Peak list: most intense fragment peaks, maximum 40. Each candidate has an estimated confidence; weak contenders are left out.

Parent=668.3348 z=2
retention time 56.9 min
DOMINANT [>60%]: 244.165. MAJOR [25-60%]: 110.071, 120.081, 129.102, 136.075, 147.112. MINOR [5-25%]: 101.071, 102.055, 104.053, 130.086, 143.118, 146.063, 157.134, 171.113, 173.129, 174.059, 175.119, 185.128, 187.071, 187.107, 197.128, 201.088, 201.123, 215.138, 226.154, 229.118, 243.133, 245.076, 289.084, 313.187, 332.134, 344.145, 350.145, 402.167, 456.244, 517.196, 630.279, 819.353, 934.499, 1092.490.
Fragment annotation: 147.112 = y1+ | 244.165 = y2+ | 456.244 = y4+ | 934.499 = y8+ | 174.059 = b1+ | 289.084 = b2+ | 402.167 = b3+ | 517.196 = b4+ | 630.279 = b5+ | 1092.490 = b9+ | 129.102 = y1-H2O+ | 130.086 = y1-NH3+ | 226.154 = y2-H2O+ | 146.063 = a1+ | 201.123 = int. DI-CO | 229.118 = int. DI | 344.145 = int. DID | 350.145 = int. HPD | 104.053 = imm(M) | 110.071 = imm(H)
Proposed sequence: [+42.0106]-MDIDLLHPDPK (confident, 99%)
Chemical formula: C59H94N14O19S
Calculated monoisotopic mass: 1334.6540 Da
Precursor mass error: +0.8 ppm
Intensity explained: 63%
Cleavages seen: 8 of 10
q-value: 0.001
Neutral mass: 1334.655 Da

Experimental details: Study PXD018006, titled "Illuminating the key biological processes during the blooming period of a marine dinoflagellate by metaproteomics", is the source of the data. The material is from Prorocentrum donghaiense. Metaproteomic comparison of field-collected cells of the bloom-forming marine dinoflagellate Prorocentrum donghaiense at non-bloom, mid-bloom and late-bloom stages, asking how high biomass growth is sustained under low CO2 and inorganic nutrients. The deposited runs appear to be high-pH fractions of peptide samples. Sample details: material: cells (field phytoplankton); setting: coastal sea, dinoflagellate bloom area; extract: tryptic peptides, high-pH reversed-phase fraction. Digestion protease: trypsin. MS2 spectra: HCD, acquired on Q Exactive HF.